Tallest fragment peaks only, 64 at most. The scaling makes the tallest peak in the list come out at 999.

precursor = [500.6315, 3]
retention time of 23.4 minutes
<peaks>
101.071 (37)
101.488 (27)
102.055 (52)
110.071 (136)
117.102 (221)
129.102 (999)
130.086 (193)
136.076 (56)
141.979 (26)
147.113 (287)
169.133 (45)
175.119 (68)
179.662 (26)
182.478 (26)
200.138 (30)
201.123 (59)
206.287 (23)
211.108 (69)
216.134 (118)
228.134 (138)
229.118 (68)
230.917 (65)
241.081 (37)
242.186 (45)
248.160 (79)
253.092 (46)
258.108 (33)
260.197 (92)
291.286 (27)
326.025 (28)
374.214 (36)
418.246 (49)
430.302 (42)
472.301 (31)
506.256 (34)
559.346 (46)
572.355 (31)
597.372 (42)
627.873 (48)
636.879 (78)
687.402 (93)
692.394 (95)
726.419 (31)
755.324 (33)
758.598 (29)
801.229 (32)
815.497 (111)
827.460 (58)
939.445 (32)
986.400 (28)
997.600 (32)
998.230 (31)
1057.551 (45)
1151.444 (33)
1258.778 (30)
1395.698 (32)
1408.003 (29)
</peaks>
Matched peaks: 147.113 -> y1, 260.197 -> y2, 430.302 -> y4, 559.346 -> y5, 687.402 -> y6, 815.497 -> y7, 472.301 -> y8²⁺, 572.355 -> y10²⁺, 636.879 -> y11²⁺, 228.134 -> b2, 129.102 -> y1-H2O, 130.086 -> y1-NH3, 242.186 -> y2-H2O, 627.873 -> y11-H2O²⁺, 692.394 -> y12-NH3²⁺, 211.108 -> b2-NH3, 200.138 -> a2, 101.071 -> imm. Q, 102.055 -> imm. E
Likeliest peptide: VQESLKKQEGLLK
How sure: 99%
Mods: none; Molecular formula: C66H118N18O21; Theoretical neutral mass: 1498.8719 Da; Backbone bonds with an ion: 9 of 12; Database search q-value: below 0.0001; Protein: Programmed cell death 6-interacting protein (PDCD6IP, Q8WUM4); Protein positions: 615-627; Taxon: Homo sapiens

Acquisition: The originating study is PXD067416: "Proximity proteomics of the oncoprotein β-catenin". The sample is from Homo sapiens. Conditions of this sample: strain: HEK293T; material: cells, streptavidin pull-down of biotinylated proteins; treatment: biotin; dose: 500 µM biotin; time: 3 h biotin labelling; medium: DMEM with 10% fetal bovine serum. The protein sample was treated with trypsin for digestion. Fragment spectra were generated by HCD and measured on LTQ Orbitrap Velos.